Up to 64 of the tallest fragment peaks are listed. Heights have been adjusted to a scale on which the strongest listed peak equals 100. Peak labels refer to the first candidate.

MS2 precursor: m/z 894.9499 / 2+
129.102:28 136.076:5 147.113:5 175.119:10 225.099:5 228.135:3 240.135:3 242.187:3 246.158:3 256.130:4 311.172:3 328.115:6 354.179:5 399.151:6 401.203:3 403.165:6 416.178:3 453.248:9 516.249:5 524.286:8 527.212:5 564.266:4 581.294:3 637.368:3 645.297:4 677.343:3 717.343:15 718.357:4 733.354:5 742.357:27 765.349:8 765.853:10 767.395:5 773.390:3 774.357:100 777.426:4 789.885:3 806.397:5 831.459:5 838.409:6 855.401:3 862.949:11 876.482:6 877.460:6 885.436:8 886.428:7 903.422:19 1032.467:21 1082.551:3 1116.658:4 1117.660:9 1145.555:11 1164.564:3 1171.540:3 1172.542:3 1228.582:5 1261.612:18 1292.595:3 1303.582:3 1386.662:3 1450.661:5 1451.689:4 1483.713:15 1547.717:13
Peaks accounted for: 175.119 y1 +R, 246.158 y2 +A, 717.343 y6, 903.422 y7 +W, 1032.467 y8 +E, 1145.555 y9 +I, 1292.595 y10 +M[+15.9949], 1450.661 y12 +GT, 1547.717 y13 +P, 774.357 y13++, 838.409 y14++ +K, 242.187 b2 +LK, 1386.662 y12-CH4SO, 1483.713 y13-CH4SO, 742.357 y13-CH4SO++, 765.349 y13-H2O++, 765.853 y13-NH3++, 862.949 parent-CH4SO++, 886.428 parent-NH3++, 256.130 int(PGT), 403.165 int(PGTM[+15.9949]), 516.249 int(PGTM[+15.9949]I), 645.297 int(PGTM[+15.9949]IE)
Rank 1: LKPGTM[+15.9949]IEWGNNWAR (confident)
Modified residues: oxidation on M6
Mass error: +4.2 ppm
Explained intensity: 58%
Bonds covered: 10 of 14
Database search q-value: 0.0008
Species: Homo sapiens
Residues whose order the peaks leave open: G4-T5, G10-W13

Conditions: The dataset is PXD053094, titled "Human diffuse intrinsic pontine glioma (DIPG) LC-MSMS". The sample analysed here came from Homo sapiens. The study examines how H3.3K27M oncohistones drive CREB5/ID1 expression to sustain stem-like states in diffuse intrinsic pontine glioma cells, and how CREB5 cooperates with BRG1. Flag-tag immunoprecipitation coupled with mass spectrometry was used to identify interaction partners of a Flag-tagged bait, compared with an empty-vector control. Sample conditions: material: anti-Flag immunoprecipitate from whole-cell lysate; extract: Flag affinity pull-down, SDS-PAGE gel bands. Cleavage enzyme: trypsin. Run on Q Exactive HF, fragmented with HCD.